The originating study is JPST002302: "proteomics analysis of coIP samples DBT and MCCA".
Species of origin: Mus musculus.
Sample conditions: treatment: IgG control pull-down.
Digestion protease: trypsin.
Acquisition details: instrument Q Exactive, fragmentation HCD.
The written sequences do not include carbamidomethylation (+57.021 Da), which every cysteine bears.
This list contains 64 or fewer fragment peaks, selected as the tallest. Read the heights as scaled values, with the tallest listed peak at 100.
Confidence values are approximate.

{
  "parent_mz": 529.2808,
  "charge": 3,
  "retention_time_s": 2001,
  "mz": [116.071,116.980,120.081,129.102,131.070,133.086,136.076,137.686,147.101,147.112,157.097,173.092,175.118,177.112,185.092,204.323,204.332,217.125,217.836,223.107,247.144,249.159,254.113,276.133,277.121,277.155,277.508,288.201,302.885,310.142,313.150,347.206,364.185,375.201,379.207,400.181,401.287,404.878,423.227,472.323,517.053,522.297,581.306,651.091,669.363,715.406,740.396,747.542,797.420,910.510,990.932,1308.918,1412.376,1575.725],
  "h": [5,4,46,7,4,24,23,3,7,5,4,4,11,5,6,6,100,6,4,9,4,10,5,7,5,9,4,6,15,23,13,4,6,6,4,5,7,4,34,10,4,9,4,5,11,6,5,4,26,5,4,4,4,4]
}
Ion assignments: imm F 120.08; y1-H2O 129.10; imm Y 136.08; y1 147.11; a2 249.16; int GAF 276.13; b2 277.16; y2 310.14; int PSQ 313.15; b3 364.19; int GAFV 375.20; int SPSQ 400.18; y3 423.23; y4 522.30; y5 669.36; y6 740.40; y7 797.42; y8 910.51
Possible peptides:
  LYSPSQIGAFVLM(diox)K (very likely)
Chemical formula: C73H116N16O21S
Calculated mass: 1584.8222 Da
Precursor mass error: -1.0 ppm
Matched intensity: 44%
Bonds covered: 10 of 13
Precursor neutral mass: 1584.821 Da